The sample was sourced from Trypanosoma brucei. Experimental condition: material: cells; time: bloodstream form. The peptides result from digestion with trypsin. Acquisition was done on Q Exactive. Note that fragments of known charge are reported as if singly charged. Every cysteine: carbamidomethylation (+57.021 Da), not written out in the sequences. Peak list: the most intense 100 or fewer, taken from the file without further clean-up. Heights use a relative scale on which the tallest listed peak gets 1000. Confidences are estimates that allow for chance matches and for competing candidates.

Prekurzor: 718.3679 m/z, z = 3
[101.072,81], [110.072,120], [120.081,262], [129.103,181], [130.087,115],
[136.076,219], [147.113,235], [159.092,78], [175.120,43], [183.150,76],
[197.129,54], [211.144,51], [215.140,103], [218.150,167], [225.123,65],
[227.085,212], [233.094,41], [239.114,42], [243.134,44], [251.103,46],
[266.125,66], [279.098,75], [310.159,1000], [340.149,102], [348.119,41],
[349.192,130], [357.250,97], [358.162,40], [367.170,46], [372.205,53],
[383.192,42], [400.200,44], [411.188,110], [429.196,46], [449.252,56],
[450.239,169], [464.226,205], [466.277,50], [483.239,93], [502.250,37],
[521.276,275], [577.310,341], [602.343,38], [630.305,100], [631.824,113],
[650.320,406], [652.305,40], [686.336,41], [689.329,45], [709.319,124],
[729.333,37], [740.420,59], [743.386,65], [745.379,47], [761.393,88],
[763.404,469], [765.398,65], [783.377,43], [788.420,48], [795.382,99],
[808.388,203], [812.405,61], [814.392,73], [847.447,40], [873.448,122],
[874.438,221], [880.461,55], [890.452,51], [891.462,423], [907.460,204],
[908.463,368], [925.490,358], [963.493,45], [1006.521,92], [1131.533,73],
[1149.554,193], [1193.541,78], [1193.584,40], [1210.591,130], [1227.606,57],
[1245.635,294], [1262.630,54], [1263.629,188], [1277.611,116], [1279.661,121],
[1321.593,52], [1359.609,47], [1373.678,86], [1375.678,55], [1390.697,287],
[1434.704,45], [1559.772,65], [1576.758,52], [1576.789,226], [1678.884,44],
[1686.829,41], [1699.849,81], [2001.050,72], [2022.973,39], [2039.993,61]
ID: LPTHQPSFK(+226.08)QLEATMAK
Est. probability: 90%
Modifications: biotinylation on K9; Molecular formula: C96H153N25O27S2; Calculated monoisotopic mass: 2152.0809 Da; Mass error: +0.4 ppm; Cleavages seen: 14 of 16; Protein: Cilia- and flagella-associated protein 36 (Tb10.70.1130, Q38B23); Position in protein: 323-339; Organism: Trypanosoma brucei; Neutral mass: 2152.082 Da; Order not fixed by the main ion series: T3-H4, P6-S7
Identified fragments: y7 763.40, y8 891.46, y6 650.32, b8 908.46, b5 577.31, y9 1245.64, b10 1390.70, y5 521.28, Imm-F 120.08, y1 147.11, y12 1576.79, y8-NH3 874.44, int(PTHQ) 464.23, y1-H2O 129.10, y4 450.24, y2 218.15, y3 349.19, y8-H2O 873.45, Imm-H 110.07, y1-NH3 130.09, b9(2+) 631.82, int(LE-CO) 215.14, int(FK(+226.08)Q) 630.31, int(K(+226.08)Q) 483.24, b7 761.39, b10-NH3 1373.68, Imm-Q 101.07, a2 183.15, int(PSFK(+226.08)Q) 814.39, int(HQ) 266.13, int(LE-H2O) 225.12, y12-NH3 1559.77, b7-H2O 743.39, y16 2039.99, b4 449.25, y10-NH3 1375.68, b9 1262.63, b8-H2O 890.45, b2 211.14, int(LE) 243.13, int(TH) 239.11, b13-NH3 1686.83, int(TM) 233.09, int(PSFK(+226.08)) 686.34, y16-NH3 2022.97, int(FK(+226.08)) 502.25